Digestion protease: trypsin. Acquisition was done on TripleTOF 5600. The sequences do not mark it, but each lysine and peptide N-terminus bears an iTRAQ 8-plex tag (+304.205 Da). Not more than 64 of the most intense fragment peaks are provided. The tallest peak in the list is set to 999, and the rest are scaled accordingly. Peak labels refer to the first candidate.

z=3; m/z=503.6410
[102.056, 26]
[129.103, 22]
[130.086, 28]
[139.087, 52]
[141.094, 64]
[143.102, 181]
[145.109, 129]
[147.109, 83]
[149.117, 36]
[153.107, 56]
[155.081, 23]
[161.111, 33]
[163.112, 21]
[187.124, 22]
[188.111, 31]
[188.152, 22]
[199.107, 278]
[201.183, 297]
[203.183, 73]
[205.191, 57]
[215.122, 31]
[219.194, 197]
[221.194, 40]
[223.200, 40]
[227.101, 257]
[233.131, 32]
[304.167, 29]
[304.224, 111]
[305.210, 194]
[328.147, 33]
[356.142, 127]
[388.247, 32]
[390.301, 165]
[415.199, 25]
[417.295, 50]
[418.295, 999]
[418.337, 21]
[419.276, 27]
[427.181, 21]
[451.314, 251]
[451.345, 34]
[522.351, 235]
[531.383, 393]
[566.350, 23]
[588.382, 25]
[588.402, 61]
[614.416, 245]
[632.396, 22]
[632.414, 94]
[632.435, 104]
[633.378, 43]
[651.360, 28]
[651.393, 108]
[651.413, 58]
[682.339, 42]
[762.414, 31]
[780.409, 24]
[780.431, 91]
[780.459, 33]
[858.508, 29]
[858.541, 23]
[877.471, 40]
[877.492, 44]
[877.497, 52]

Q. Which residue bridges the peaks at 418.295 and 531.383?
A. The gap amounts to 113.088; the matching residue is leucine or isoleucine (L/I) at residue mass 113.084.

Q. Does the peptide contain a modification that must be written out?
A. Nope.

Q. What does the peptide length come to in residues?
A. Residue count: 8.

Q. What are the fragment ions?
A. 451.31 is y1 +K; 522.35 is y2 +A; 651.39 is y3 +E; 780.43 is y4 +E; 877.49 is y5 +P; 418.30 is b1 +L; 531.38 is b2 +I; 632.44 is b3 +T; 858.51 is b5 +PE; 633.38 is y3-H2O; 762.41 is y4-H2O; 614.42 is b3-H2O; 390.30 is a1; 199.11 is internal TP; 227.10 is internal PE; 328.15 is internal TPE; 356.14 is internal PEE; 427.18 is internal PEEA; 102.06 is imm(E); 305.21 is tag ion

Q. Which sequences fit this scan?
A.
  LITPEEAK, 99%

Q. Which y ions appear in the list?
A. y1, y2, y3, y4 and y5.

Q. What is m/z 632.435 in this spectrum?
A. m/z 632.435, ion b3, the first 3 residues (LIT), charge 1+.